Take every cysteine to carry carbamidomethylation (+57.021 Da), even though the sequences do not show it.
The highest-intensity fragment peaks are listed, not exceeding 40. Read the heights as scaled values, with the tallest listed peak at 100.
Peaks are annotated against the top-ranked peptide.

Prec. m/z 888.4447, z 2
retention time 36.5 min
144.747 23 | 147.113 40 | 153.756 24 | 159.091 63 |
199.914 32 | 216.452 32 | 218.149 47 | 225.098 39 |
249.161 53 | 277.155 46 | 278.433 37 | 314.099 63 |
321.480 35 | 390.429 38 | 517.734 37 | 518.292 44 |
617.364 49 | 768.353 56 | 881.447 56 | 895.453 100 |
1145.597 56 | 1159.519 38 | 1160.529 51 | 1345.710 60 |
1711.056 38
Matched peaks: 147.113 = y1 +K; 218.149 = y2 +A; 518.292 = y6; 617.364 = y7 +V; 895.453 = y9 +YD; 1145.597 = y11 +HI; 1345.710 = y13 +SL; 768.353 = b7; 881.447 = b8 +I; 1159.519 = b10 +YD; 314.099 = b3-H2O; 249.161 = internal IY-CO; 277.155 = internal IY; 1160.529 = b10 M+1
Possible sequences:
1. N[+0.9840]SEVSLHIYDVAAGTAK (prob. 98%)
Mods: deamidation on N1
Chemical formula: C77H122N20O28
Precursor error: +0.6 ppm
Explained intensity: 66%
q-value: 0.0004
Source protein: Peptidase family S9B, dipeptidylpeptidase IV domain protein (Fjoh_1419, A5FK22)
Residues: 247-263
Observed mass: 1774.875 Da
Order not shown by the fragments: N1-V4, S5-L6, Y9-D10, A12-T15

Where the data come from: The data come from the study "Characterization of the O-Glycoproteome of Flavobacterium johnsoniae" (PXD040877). The sample was prepared from Flavobacterium johnsoniae UW101. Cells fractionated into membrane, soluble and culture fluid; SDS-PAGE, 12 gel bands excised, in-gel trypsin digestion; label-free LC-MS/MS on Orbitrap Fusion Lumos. The sample: strain: UW101; extract: SDS-PAGE gel bands, trypsin digest. The digest was prepared with trypsin. Tandem mass spectra were obtained on Orbitrap Fusion Lumos.